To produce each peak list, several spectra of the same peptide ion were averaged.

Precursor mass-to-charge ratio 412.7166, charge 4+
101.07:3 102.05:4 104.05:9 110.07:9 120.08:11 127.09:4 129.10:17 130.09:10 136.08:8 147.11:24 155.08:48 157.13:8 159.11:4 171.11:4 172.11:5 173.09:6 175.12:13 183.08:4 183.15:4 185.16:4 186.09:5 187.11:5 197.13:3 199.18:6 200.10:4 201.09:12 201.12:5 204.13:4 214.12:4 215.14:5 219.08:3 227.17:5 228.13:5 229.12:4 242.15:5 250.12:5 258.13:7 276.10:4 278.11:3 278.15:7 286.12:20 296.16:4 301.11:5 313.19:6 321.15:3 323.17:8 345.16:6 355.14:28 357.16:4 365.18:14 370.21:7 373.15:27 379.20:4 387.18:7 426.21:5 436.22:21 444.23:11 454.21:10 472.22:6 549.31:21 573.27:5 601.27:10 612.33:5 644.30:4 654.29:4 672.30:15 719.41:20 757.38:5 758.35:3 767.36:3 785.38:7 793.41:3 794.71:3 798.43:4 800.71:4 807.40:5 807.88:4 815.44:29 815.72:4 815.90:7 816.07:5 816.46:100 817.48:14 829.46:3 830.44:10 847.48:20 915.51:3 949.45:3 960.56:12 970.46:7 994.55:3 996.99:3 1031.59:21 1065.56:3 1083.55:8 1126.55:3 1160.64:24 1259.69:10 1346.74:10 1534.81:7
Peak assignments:
147.11,y1
278.15,y2
365.18,y3
436.22,y4
549.31,y5
719.41,y7
847.48,y8
960.56,y9
1031.59,y10
1160.64,y11
1259.69,y12
1346.74,y13
155.08,b2
129.10,y1-H2O
130.09,y1-NH3
829.46,y8-H2O
830.44,y8-NH3
127.09,a2
313.19,AIQ internal
370.21,AIQG internal
387.18,SVEA internal
101.07,immonium Q
102.05,immonium E
104.05,immonium M
ID: PGM[Oxidation]SVEAIQGIIASMK
Confidence: very likely
Other candidates: PGMSVEAIQGIIASM[Oxidation]K (long shot)
Modifications: oxidation on M3
Formula: C70H122N18O23S2
Calculated mass: 1646.8372 Da
Matched intensity: 36%
Bond coverage: 13 of 15
Protein: Pole-localizer protein TmaR (tmaR, P0A8M6)
Position in protein: 54-69
Order not fixed by the main ion series: P1-G2, G10-I11

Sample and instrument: Sample: Escherichia coli. These are HCD spectra.